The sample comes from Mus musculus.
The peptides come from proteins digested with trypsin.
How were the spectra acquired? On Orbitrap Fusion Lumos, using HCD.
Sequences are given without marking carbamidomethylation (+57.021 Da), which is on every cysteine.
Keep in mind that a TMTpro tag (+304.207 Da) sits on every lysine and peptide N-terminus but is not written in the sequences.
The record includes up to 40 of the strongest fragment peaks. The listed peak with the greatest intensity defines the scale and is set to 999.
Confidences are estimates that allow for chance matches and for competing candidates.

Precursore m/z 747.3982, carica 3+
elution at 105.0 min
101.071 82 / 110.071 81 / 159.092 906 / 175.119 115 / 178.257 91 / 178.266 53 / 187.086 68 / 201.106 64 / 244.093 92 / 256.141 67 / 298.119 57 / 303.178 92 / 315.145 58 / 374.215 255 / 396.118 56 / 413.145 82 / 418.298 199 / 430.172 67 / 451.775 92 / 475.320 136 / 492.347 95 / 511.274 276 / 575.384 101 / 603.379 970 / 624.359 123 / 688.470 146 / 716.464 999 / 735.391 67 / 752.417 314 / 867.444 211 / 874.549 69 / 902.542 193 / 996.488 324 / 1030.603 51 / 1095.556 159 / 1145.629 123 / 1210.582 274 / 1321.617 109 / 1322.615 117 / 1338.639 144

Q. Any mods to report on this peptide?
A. No, nothing to report.

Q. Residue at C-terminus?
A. Arginine, i.e. R.

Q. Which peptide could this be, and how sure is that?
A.
* LGQLWQDVEDQLHAQR (0.99)

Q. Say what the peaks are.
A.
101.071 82 Imm-Q / 110.071 81 Imm-H / 159.092 906 Imm-W / 175.119 115 y1 / 178.257 91 unassigned / 178.266 53 unassigned / 187.086 68 unassigned / 201.106 64 unassigned / 244.093 92 int. QD / 256.141 67 y4++ / 298.119 57 unassigned / 303.178 92 y2 / 315.145 58 int. WQ / 374.215 255 y3 / 396.118 56 unassigned / 413.145 82 unassigned / 418.298 199 b1 / 430.172 67 int. WQD / 451.775 92 unassigned / 475.320 136 b2 / 492.347 95 unassigned / 511.274 276 y4 / 575.384 101 a3 / 603.379 970 b3 / 624.359 123 y5 / 688.470 146 a4 / 716.464 999 b4 / 735.391 67 y6-NH3 / 752.417 314 y6 / 867.444 211 y7 / 874.549 69 a5 / 902.542 193 b5 / 996.488 324 y8 / 1030.603 51 b6 / 1095.556 159 y9 / 1145.629 123 b7 / 1210.582 274 y10 / 1321.617 109 y11-NH3 / 1322.615 117 y11-NH3 13C / 1338.639 144 y11